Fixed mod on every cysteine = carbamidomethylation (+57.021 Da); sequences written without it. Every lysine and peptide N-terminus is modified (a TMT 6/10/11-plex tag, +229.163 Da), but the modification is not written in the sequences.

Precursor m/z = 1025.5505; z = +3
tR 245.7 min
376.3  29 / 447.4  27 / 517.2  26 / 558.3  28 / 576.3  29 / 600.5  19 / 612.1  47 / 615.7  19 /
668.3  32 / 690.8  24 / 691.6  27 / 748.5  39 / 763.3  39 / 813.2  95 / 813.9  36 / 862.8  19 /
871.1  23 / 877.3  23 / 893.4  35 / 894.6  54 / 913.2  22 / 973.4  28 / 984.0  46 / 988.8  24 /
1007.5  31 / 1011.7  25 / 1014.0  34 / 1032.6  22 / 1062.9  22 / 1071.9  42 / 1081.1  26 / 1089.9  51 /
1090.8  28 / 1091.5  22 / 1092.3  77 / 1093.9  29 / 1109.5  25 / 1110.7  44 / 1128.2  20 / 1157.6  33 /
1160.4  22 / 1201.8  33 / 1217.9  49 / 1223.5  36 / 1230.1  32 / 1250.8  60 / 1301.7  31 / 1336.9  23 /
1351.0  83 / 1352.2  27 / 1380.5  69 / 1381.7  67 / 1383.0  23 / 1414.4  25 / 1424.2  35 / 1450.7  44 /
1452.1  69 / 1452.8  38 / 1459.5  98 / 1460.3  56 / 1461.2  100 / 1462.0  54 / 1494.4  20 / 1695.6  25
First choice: SGTTWMSEILDMIYQGGKLEK
Match confidence: 99%
Molecular formula: C129[13C]12H227N28[15N]3O40S2
Matched intensity: 26%
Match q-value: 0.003
Source protein: Sulfotransferase 1A1 (Sult1a1, P17988)
Residues: 45-65
Observed mass: 3073.630 Da
Residues whose order the peaks leave open: S1-T4, S7-E8, M12-I13, G17-E20
Labelled peaks:
376.3  29 y1 / 447.4  27 a3 or b6²⁺ / 517.2  26 y5²⁺ / 558.3  28 b4-H2O / 576.3  29 b4 / 600.5  19 unknown / 612.1  47 unknown / 615.7  19 unknown /
668.3  32 b10²⁺ / 690.8  24 y8²⁺ / 691.6  27 unknown / 748.5  39 unknown / 763.3  39 unknown / 813.2  95 y10²⁺ / 813.9  36 unknown / 862.8  19 unknown /
871.1  23 unknown / 877.3  23 unknown / 893.4  35 b6 / 894.6  54 unknown / 913.2  22 unknown / 973.4  28 unknown / 984.0  46 y13²⁺ / 988.8  24 unknown /
1007.5  31 unknown / 1011.7  25 unknown / 1014.0  34 unknown / 1032.6  22 y5 / 1062.9  22 unknown / 1071.9  42 unknown / 1081.1  26 unknown / 1089.9  51 y6 /
1090.8  28 y6 13C / 1091.5  22 b8-H2O or y15²⁺ / 1092.3  77 unknown / 1093.9  29 unknown / 1109.5  25 b8 / 1110.7  44 unknown / 1128.2  20 unknown / 1157.6  33 y16²⁺ /
1160.4  22 unknown / 1201.8  33 unknown / 1217.9  49 y7 / 1223.5  36 unknown / 1230.1  32 unknown / 1250.8  60 unknown / 1301.7  31 unknown / 1336.9  23 unknown /
1351.0  83 unknown / 1352.2  27 unknown / 1380.5  69 unknown / 1381.7  67 unknown / 1383.0  23 unknown / 1414.4  25 unknown / 1424.2  35 unknown / 1450.7  44 b11 /
1452.1  69 unknown / 1452.8  38 unknown / 1459.5  98 unknown / 1460.3  56 unknown / 1461.2  100 unknown / 1462.0  54 unknown / 1494.4  20 unknown / 1695.6  25 unknown

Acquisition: The biological material was derived from Rattus norvegicus. Conditions of this sample: strain: Han Wistar (RjHan:WI); time: 12 weeks on diet; diet: CDAA and CSAA animals mixed in one TMT plex. The digesting enzyme was trypsin. The instrument in this experiment was Orbitrap Fusion Lumos; ions were fragmented by CID. The fragment scans are low resolution (about ±0.5 m/z).